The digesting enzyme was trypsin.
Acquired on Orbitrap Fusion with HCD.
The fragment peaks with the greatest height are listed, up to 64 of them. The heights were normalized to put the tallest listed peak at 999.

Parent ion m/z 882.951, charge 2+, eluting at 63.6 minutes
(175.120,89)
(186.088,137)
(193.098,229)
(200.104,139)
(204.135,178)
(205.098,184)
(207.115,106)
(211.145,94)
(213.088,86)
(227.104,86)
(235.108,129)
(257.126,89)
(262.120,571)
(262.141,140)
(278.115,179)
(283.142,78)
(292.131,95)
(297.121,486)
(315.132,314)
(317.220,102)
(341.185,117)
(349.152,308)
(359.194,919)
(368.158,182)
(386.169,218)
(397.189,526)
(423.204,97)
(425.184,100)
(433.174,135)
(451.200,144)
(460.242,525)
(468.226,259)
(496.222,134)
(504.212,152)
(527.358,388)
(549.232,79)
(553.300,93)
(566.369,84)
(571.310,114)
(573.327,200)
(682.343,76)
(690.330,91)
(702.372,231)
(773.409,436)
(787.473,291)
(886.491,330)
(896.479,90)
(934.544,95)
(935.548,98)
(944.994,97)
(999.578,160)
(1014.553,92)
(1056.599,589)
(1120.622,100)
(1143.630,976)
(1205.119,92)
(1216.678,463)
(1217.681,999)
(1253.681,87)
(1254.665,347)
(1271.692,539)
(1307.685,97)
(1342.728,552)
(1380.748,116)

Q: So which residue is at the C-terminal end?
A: Lysine, i.e. K.

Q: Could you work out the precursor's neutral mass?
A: M = (m/z − 1.00728) × 2 = 1763.887 Da.

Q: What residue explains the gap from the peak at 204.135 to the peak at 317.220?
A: The separation is 113.085, consistent with leucine or isoleucine (L/I) at residue mass 113.084.

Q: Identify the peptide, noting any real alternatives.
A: EGQAYPANFPYPLIGK
Confidence in the match: confident, 99%

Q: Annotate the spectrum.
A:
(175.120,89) none
(186.088,137) none
(193.098,229) none
(200.104,139) none
(204.135,178) y2
(205.098,184) none
(207.115,106) none
(211.145,94) none
(213.088,86) none
(227.104,86) none
(235.108,129) none
(257.126,89) none
(262.120,571) none
(262.141,140) none
(278.115,179) none
(283.142,78) none
(292.131,95) none
(297.121,486) b3-18
(315.132,314) b3
(317.220,102) y3
(341.185,117) none
(349.152,308) none
(359.194,919) none
(368.158,182) b4-18
(386.169,218) b4
(397.189,526) none
(423.204,97) none
(425.184,100) none
(433.174,135) none
(451.200,144) none
(460.242,525) none
(468.226,259) none
(496.222,134) none
(504.212,152) none
(527.358,388) y5
(549.232,79) b5
(553.300,93) none
(566.369,84) none
(571.310,114) none
(573.327,200) none
(682.343,76) none
(690.330,91) none
(702.372,231) none
(773.409,436) none
(787.473,291) y7
(886.491,330) none
(896.479,90) none
(934.544,95) y8
(935.548,98) y8 13C
(944.994,97) none
(999.578,160) none
(1014.553,92) none
(1056.599,589) none
(1120.622,100) none
(1143.630,976) none
(1205.119,92) none
(1216.678,463) y11
(1217.681,999) none
(1253.681,87) none
(1254.665,347) none
(1271.692,539) none
(1307.685,97) none
(1342.728,552) none
(1380.748,116) none

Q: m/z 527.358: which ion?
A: m/z 527.358 is assigned as y5, that is, the last 5 residues (PLIGK), charge 1+.